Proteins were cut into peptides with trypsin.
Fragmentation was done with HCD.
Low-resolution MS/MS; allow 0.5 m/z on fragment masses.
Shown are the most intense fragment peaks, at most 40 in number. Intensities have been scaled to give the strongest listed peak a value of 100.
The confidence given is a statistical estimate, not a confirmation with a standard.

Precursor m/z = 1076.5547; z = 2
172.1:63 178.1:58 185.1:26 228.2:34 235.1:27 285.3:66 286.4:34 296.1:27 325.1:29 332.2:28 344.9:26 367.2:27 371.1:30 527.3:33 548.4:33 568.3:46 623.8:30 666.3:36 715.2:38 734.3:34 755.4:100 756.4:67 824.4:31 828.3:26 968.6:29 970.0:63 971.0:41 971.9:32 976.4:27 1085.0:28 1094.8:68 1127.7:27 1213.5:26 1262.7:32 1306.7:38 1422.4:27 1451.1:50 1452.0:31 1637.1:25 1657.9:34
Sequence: (+43.01)-QLAC(+57.02)GEGLADLIIGHLC(+57.02)IR (toss-up, 40%) / anything else (toss-up, 60%)
Measured neutral mass: 2151.095 Da
Annotation:
- 172.1: b1
- 285.3: b2
- 755.4: y6
- 1094.8: y9
- 1451.1: y13
- 1452.0: y13 M+1
- 1637.1: y15